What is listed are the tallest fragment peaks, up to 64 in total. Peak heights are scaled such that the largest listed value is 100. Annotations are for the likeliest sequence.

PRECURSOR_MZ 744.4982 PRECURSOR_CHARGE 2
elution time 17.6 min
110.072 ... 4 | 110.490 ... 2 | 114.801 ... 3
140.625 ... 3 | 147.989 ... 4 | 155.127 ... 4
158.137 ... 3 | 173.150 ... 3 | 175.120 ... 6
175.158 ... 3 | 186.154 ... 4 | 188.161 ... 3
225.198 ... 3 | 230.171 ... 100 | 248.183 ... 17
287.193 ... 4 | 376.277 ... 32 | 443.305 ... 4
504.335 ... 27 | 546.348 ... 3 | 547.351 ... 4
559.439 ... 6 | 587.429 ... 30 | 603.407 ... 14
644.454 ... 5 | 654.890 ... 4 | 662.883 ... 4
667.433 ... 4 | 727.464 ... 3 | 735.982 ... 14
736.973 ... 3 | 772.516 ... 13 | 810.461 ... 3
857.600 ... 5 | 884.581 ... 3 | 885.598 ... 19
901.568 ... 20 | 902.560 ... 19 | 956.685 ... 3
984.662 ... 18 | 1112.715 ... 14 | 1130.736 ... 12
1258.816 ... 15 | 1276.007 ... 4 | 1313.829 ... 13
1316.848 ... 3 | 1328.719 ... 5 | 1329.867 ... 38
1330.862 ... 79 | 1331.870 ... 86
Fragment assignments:
376.277: y1
504.335: y2
603.407: y3
901.568: y6
587.429: b1
644.454: b2
772.516: b3
885.598: b4
443.305: b4(2+)
984.662: b5
1112.715: b6
559.439: a1
857.600: a4
735.982: prec-17(2+)
230.171: intact tag
Sequences that fit:
1) [TMT6plex]-K[TMT6plex]GQLVQK[TMT6plex], 99%
Bond coverage: 6 of 6; Protein: Laminin subunit alpha-4 (LAMA4, Q16363); Location: 366-372; Protein's organism: Homo sapiens

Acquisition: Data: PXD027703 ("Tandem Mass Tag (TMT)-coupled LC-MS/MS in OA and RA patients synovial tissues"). organism=Homo sapiens. Proteins were subjected to digestion with trypsin. Fragment spectra were generated by HCD and measured on Q Exactive.